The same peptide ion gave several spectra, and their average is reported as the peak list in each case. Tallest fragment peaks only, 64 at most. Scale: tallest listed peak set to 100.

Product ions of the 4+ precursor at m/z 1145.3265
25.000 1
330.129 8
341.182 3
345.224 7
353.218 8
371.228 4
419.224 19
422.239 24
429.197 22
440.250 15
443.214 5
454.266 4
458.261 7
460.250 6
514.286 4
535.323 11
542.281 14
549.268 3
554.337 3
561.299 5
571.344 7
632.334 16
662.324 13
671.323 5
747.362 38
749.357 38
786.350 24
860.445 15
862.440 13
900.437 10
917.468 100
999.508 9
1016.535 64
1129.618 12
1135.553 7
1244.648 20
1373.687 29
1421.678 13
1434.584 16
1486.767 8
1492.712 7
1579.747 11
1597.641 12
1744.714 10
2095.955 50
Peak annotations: 345.224 y3 +AVR; 460.250 y4 +D; 561.299 y5 +T; 632.334 y6 +A; 747.362 y7 +D; 860.445 y8 +I; 917.468 y9 +G; 1016.535 y10 +V; 1129.618 y11 +I; 1244.648 y12 +D; 1373.687 y13 +E; 1486.767 y14 +I; 900.437 y9-NH3; 999.508 y10-NH3; 330.129 internal AEE; 353.218 internal LPAA; 429.197 internal VAEE; 443.214 internal AEEI
Leading candidate: AMEM(ox)DLEVVPVLN(deam)KIDLPAADPERVAEEIEDIVGIDATDAVR [tentative] or AM(ox)EMDLEVVPVLN(deam)KIDLPAADPERVAEEIEDIVGIDATDAVR [doubtful]
Protein: Elongation factor 4 (lepA, P60785)
Residues: 119-160
Organism: Escherichia coli

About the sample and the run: Sampled organism(s): Escherichia coli. These are HCD spectra.